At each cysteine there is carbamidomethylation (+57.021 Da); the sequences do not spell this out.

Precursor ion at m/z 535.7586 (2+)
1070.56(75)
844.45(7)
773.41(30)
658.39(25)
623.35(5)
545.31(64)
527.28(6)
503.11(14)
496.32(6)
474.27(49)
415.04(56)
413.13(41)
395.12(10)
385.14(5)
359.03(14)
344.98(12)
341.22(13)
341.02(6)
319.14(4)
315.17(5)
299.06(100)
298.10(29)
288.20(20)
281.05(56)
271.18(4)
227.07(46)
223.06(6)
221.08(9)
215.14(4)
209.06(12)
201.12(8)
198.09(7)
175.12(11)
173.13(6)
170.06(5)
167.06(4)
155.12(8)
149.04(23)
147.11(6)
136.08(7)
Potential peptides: {"EN[Ammonia-loss]ADLAGELR": "moderate"}
Measured neutral mass: 1069.503 Da
Peak assignments: [(545.31, "y5"), (474.27, "y4"), (227.07, "b2"), (413.13, "b4"), (773.41, "y7"), (298.10, "b3"), (658.39, "y6"), (288.20, "y2"), (209.06, "b2-18"), (175.12, "y1"), (395.12, "b4-18"), (844.45, "y8"), (385.14, "a4"), (271.18, "y2-17")]

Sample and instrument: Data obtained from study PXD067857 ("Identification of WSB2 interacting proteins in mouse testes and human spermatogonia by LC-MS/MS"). Species in the dataset: Homo sapiens and Mus musculus. Conditions of this sample: material: testis lysate; treatment: anti-WSB2 pull-down. Proteolysis was carried out with trypsin. Mass spectrometer used: Orbitrap Fusion Lumos. Note that fragments of known charge are reported as if singly charged.